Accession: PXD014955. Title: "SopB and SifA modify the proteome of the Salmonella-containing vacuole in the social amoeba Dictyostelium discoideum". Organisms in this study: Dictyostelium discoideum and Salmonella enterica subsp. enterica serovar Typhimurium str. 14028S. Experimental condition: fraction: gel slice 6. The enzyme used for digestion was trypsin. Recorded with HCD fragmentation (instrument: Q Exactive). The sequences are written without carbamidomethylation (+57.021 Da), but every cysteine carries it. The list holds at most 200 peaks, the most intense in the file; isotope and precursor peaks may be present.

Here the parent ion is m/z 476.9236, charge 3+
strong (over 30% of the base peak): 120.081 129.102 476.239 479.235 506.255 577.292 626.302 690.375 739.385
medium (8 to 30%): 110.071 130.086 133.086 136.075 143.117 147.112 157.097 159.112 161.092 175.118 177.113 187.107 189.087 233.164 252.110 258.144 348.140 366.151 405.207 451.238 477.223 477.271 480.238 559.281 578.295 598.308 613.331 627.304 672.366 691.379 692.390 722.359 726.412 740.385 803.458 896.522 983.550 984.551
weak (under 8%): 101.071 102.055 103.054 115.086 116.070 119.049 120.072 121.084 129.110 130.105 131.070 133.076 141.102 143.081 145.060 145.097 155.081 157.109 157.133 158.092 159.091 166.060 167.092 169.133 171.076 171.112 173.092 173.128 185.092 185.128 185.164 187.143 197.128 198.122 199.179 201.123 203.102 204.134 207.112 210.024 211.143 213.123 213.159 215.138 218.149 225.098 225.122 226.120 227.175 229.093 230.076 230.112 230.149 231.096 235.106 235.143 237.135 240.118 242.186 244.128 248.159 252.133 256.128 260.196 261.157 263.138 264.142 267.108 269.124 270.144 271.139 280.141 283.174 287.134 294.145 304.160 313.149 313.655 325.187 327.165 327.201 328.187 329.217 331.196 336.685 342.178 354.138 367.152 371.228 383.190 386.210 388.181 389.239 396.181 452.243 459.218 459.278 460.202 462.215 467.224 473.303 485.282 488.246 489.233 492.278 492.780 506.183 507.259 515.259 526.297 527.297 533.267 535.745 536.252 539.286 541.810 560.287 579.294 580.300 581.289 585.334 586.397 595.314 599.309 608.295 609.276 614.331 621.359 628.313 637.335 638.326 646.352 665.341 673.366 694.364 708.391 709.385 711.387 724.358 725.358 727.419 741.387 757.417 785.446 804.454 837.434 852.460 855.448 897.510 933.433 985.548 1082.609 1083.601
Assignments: 175.118 y1 +R; 304.160 y2 +E; 405.207 y3 +T; 506.255 y4 +T; 577.292 y5 +A; 690.375 y6 +L; 803.458 y7 +L; 646.352 y11++; 252.110 b2 +HN; 366.151 b3 +N; 479.235 b4 +L; 240.118 b4++; 626.302 b5 +F; 313.655 b5++; 739.385 b6 +L; 157.109 y1-H2O; 158.092 y1-NH3; 287.134 y2-NH3; 388.181 y3-NH3; 488.246 y4-H2O; 489.233 y4-NH3; 559.281 y5-H2O; 280.141 y5-H2O++; 672.366 y6-H2O; 336.685 y6-H2O++; 785.446 y7-H2O; 348.140 b3-H2O; 608.295 b5-H2O; 609.276 b5-NH3; 722.359 b6-NH3; 451.238 a4; 598.308 a5; 711.387 a6; 145.097 internal AT-CO; 155.081 internal AT-H2O; 157.133 internal LA-CO; 173.092 internal AT; 185.092 internal TT-H2O; 185.128 internal LA; 199.179 internal LL-CO; 203.102 internal TT; 227.175 internal LL; 229.093 internal NN; 231.096 internal TE; 233.164 internal LF-CO; 261.157 internal LF; 342.178 internal NNL; 102.055 Imm-E; 110.071 Imm-H; 120.081 Imm-F; 121.084 Imm-F isotope; 367.152 b3 isotope; 452.243 a4 isotope; 480.238 b4 isotope; 507.259 y4 isotope; 560.287 y5-H2O isotope; 578.295 y5 isotope; 579.294 y5 2nd isotope; 599.309 a5 isotope; 627.304 b5 isotope; 628.313 b5 2nd isotope; 673.366 y6-H2O isotope; 691.379 y6 isotope; 740.385 b6 isotope; 741.387 b6 2nd isotope; 804.454 y7 isotope
Likeliest peptide: HNNLFLLATTER (99%)
PTMs: none; Mass error: -2.2 ppm; Intensity explained: 49%; Cleavages seen: 11 of 11; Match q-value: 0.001; Protein's organism: Dictyostelium discoideum